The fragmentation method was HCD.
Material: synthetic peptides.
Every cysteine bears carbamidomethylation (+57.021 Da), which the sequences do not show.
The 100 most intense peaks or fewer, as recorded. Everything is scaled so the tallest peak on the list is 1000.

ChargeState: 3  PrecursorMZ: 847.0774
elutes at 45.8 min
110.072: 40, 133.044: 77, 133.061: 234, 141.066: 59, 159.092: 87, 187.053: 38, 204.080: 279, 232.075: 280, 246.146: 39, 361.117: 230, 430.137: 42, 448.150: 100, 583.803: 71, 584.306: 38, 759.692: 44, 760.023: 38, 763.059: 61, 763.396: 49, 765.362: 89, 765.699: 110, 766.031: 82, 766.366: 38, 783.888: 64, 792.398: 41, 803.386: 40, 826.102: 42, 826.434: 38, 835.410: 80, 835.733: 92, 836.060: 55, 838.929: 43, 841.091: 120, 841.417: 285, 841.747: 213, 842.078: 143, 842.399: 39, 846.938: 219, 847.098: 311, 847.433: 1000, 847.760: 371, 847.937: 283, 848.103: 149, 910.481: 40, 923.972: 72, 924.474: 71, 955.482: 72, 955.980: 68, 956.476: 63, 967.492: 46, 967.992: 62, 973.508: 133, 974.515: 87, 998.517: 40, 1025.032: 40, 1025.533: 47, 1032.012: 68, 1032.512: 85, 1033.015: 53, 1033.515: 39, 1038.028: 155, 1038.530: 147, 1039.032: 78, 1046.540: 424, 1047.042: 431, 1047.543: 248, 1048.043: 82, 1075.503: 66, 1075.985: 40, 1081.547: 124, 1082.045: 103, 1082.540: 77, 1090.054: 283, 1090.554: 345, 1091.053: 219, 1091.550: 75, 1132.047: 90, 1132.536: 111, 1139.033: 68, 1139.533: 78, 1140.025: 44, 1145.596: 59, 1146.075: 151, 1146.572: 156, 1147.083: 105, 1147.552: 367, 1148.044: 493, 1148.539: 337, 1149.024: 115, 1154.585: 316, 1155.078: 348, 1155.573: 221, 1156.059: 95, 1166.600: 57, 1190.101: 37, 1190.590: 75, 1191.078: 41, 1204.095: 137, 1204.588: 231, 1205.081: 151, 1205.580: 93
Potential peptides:
* CAESPGLGLRVWRPWGSPGDDLN	highly likely, 90%
Order not fixed by the main ion series: P5-S17, P18-D21
Interpreted peaks: 133.061 y1; 246.146 y2; 1046.540 y19^2; 1090.054 y20^2; 1154.585 y21^2; 1190.101 y22^2; 232.075 b2; 361.117 b3; 448.150 b4; 955.482 b17^2; 1147.552 b21^2; 1204.095 b22^2; 1038.028 y19-17^2; 1081.547 y20-17^2; 1146.075 y21-17^2; 430.137 b4-18; 1139.033 b21-17^2; 133.044 a1; 204.080 a2; 841.091 prec-18^3; 841.417 prec-17^3; 159.092 W immonium; 841.747 prec-17^3 isotope; 842.078 prec-17^3 2nd isotope; 955.980 b17^2 isotope; 956.476 b17^2 2nd isotope; 1038.530 y19-17^2 isotope; 1039.032 y19-17^2 2nd isotope; 1047.042 y19^2 isotope; 1047.543 y19^2 2nd isotope; 1048.043 y19^2 3rd isotope; 1082.045 y20-17^2 isotope; 1082.540 y20-17^2 2nd isotope; 1090.554 y20^2 isotope; 1091.053 y20^2 2nd isotope; 1091.550 y20^2 3rd isotope; 1139.533 b21-17^2 isotope; 1140.025 b21-17^2 2nd isotope; 1146.572 y21-17^2 isotope; 1147.083 y21-17^2 2nd isotope; 1148.044 b21^2 isotope; 1148.539 b21^2 2nd isotope; 1155.078 y21^2 isotope; 1155.573 y21^2 2nd isotope; 1204.588 b22^2 isotope; 1205.081 b22^2 2nd isotope; 1205.580 b22^2 3rd isotope